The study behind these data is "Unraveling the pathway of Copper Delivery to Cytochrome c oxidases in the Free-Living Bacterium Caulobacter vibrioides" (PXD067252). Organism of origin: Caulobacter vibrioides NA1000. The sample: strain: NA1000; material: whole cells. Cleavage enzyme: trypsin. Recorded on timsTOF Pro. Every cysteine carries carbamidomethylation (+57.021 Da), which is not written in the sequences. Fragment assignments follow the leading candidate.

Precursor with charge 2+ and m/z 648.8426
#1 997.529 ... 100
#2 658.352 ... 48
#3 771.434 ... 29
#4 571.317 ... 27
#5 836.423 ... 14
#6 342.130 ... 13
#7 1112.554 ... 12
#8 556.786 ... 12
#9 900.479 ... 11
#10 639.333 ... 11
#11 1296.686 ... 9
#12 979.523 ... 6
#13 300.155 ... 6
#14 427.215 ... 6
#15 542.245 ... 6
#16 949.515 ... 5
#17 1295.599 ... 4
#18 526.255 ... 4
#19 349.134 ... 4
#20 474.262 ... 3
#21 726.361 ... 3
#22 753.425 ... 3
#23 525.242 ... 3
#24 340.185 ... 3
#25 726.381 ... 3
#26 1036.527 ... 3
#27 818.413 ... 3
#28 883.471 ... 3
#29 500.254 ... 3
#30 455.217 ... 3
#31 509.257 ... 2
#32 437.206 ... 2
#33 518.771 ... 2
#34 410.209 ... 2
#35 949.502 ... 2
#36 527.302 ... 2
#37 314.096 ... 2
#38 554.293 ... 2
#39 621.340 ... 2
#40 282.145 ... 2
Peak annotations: 474.262 [y4] | 571.317 [y5 +P] | 658.352 [y6 +S] | 771.434 [y7 +L] | 900.479 [y8 +E] | 997.529 [y9 +P] | 1112.554 [y10 +D] | 556.786 [y10++] | 300.155 [b3 +LAD] | 526.255 [b5 +PE] | 639.333 [b6 +L] | 726.361 [b7 +S] | 554.293 [y5-NH3] | 753.425 [y7-H2O] | 979.523 [y9-H2O] | 282.145 [b3-H2O] | 340.185 [int. PEL] | 342.130 [int. DPE] | 427.215 [int. PELS]
Match: LADPELSPEAVR (99%)
Modified residues: none
Precursor error: -1.1 ppm
Bonds covered: 7 of 11
Organism: Caulobacter vibrioides
Residues the ladder does not order: L1-A2, E9-R12